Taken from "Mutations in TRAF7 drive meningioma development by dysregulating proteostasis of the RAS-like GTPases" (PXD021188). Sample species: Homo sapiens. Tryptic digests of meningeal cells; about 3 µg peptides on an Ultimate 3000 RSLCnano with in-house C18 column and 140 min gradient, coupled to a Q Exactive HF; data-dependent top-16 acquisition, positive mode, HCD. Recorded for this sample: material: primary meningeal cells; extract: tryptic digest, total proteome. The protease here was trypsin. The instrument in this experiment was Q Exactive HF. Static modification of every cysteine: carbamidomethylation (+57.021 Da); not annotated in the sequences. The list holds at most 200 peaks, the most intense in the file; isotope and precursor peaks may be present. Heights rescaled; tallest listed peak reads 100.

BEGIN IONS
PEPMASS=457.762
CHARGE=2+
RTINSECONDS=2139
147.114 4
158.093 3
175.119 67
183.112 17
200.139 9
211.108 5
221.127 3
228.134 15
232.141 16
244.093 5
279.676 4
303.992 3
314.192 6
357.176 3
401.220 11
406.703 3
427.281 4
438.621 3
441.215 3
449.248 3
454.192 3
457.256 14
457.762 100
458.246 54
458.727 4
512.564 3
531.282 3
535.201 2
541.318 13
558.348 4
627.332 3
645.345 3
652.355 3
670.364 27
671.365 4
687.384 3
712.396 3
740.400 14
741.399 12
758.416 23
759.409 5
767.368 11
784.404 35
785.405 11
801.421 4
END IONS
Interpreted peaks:
* 175.119 = y1 +R
* 558.348 = y4 +NLR
* 279.676 = y4^2+
* 687.384 = y5 +E
* 801.421 = y6 +N
* 401.220 = y6^2+
* 228.134 = b2 +LN
* 357.176 = b3 +E
* 740.400 = b6 +NLR
* 158.093 = y1-NH3
* 314.192 = y2-NH3
* 427.281 = y3-NH3
* 541.318 = y4-NH3
* 670.364 = y5-NH3
* 784.404 = y6-NH3
* 211.108 = b2-NH3
* 454.192 = b4-NH3
* 200.139 = a2
* 449.248 = parent-NH3^2+
* 457.762 = parent^2+
* 244.093 = NE internal
* 671.365 = y5-NH3 isotope
* 741.399 = b6 isotope
* 785.405 = y6-NH3 isotope
Top candidate: LNENLRR, probability 0.60